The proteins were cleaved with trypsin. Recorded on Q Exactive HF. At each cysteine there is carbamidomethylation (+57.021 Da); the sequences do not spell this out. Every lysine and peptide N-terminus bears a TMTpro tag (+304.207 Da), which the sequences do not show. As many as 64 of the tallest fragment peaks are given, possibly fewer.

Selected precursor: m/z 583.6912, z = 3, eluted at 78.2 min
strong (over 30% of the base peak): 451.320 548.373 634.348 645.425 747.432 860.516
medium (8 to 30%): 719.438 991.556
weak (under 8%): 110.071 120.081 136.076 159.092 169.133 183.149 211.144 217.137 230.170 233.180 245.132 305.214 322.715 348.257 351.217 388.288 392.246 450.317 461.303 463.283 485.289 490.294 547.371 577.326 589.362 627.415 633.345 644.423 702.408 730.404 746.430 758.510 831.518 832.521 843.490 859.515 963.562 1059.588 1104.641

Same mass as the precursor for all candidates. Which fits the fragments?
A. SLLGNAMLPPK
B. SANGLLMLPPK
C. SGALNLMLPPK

Answer: B

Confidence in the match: almost certain, 99%
Fragment matches:
ion	m/z
internal LP-CO	183.15
internal LP	211.14
internal LM-CO	217.14
internal LM	245.13
intact tag	305.21
b1+	392.25
y1+	451.32
b2+	463.28
y2+	548.37
b3+	577.33
y3-H2O+	627.42
b4+	634.35
y3+	645.43
a5+	719.44
b5-NH3+	730.40
b5+	747.43
y4+	758.51
a6+	832.52
b6-NH3+	843.49
b6+	860.52
a7+	963.56
b7+	991.56
b8+	1104.64